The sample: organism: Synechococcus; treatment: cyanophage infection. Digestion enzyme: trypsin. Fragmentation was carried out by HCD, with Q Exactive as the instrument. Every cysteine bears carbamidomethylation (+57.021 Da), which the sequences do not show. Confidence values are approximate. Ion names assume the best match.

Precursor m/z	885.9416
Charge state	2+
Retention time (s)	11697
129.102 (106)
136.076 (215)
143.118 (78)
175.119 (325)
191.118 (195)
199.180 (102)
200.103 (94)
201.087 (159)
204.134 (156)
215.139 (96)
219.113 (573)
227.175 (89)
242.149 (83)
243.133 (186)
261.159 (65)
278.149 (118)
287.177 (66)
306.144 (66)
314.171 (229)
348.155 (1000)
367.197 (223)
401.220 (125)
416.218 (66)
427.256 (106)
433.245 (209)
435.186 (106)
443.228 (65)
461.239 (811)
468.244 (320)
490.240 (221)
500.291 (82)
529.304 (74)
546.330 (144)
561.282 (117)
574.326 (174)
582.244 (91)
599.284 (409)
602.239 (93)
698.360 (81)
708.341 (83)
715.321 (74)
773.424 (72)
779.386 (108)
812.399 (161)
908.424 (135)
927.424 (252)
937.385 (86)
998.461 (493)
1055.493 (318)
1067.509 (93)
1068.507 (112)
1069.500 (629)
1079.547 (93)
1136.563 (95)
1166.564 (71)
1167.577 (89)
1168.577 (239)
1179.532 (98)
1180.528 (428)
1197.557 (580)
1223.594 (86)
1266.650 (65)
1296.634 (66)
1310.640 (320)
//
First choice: not identified
Observed mass: 1769.869 Da